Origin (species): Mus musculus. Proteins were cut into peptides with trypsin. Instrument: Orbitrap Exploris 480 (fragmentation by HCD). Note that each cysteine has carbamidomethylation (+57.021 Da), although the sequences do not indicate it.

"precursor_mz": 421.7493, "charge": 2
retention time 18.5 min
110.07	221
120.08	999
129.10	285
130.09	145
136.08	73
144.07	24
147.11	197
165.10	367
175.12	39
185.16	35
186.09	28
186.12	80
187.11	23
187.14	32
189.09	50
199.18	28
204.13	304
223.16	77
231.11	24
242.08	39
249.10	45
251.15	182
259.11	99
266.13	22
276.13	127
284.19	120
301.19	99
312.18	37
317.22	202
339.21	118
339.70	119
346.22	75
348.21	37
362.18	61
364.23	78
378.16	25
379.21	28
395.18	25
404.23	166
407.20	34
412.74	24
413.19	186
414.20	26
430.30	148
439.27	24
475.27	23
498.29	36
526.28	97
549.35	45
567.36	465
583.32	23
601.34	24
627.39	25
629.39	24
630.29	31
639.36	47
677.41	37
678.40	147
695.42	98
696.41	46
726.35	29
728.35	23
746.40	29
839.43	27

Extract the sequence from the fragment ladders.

Precursor record: m/z 421.7493 | charge 2+ | neutral mass 841.484 Da.

The y series is read from the C-terminus and starts from water plus a proton (19.018):
y1 147.11: +128.09 = K
y2 204.13: +57.02 = G
y3 317.22: +113.09 = L/I
y4 430.30: +113.08 = L/I
y5 567.36: +137.06 = H
y6 695.42: +128.06 = Q
From: last y ion; to: whole peptide (MH+); difference: 147.07 = F

Take a proton (1.007) as the start and read the b series from the N-terminus:
b2 276.13: +275.12 = possibly F + Q, or K + M(+15.99)
b3 413.19: +137.06 = H
b4 526.28: +113.09 = L/I
b5 639.36: +113.08 = L/I
Delta (MH+ - H2O - last b): 185.12 = possibly G + K

For the matched peptide, FQHLLGK, the calculated mass is 841.481 Da. The mass differences alone cannot distinguish L from I.

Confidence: confident, 99%
Marked peaks:
immonium H 110.07
immonium F 120.08
y1-18 129.10
y1-17 130.09
y1 147.11
y2-18 186.12
y2-17 187.11
y2 204.13
internal HL-28 223.16
internal HL 251.15
b2-17 259.11
internal QH 266.13
b2 276.13
y5^2 284.19
y3 317.22
y6-17^2 339.70
y6^2 348.21
internal HLL 364.23
internal QHL 379.21
b3-18 395.18
parent-18^2 412.74
b3 413.19
y4 430.30
a4 498.29
b4 526.28
y5 567.36
b5 639.36
y6-17 678.40
y6 695.42